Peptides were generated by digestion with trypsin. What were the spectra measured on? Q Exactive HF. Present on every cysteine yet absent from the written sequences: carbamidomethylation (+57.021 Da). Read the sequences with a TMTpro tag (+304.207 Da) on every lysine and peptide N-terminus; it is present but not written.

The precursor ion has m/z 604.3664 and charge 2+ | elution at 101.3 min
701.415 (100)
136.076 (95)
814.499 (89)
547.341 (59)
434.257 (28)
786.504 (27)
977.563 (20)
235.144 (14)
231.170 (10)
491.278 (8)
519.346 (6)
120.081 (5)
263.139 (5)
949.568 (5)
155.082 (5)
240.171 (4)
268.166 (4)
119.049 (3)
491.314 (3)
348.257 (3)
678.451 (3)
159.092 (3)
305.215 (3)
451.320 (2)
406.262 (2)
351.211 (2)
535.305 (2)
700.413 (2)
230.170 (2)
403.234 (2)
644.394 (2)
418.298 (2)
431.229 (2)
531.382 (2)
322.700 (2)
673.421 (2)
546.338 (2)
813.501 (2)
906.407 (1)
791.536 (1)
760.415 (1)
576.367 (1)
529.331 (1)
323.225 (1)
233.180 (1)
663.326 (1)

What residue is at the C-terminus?
Leucine or isoleucine, L/I.

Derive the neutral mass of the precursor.
Evaluating 2 × (m/z − 1.00728) gives 1206.718 Da.

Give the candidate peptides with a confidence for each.
EIPGIYVL
Assignment confidence: high
Could also be: none in contention

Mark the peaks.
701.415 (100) b4
136.076 (95) imm Y
814.499 (89) b5
547.341 (59) b2
434.257 (28) b1
786.504 (27) a5
977.563 (20) b6
235.144 (14) int(YV-CO)
231.170 (10) y2
491.278 (8) unknown
519.346 (6) a2
120.081 (5) unknown
263.139 (5) int(YV)
949.568 (5) a6
155.082 (5) int(PG)
240.171 (4) unknown
268.166 (4) int(IPG)
119.049 (3) unknown
491.314 (3) unknown
348.257 (3) unknown
678.451 (3) unknown
159.092 (3) unknown
305.215 (3) cleaved tag
451.320 (2) unknown
406.262 (2) a1
351.211 (2) unknown
535.305 (2) unknown
700.413 (2) unknown
230.170 (2) unknown
403.234 (2) unknown
644.394 (2) b3
418.298 (2) unknown
431.229 (2) int(PGIY)
531.382 (2) unknown
322.700 (2) unknown
673.421 (2) a4
546.338 (2) unknown
813.501 (2) unknown
906.407 (1) unknown
791.536 (1) unknown
760.415 (1) unknown
576.367 (1) unknown
529.331 (1) b2-H2O
323.225 (1) unknown
233.180 (1) unknown
663.326 (1) unknown

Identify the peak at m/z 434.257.
What appears at m/z 434.257 is b1, namely the first residue (E), charge 1+.

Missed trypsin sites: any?
No missed cleavages.

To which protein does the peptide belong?
Palmitoyl-protein thioesterase 1 (Ppt1, P45479), residues 61 to 68.

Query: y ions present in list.
y2.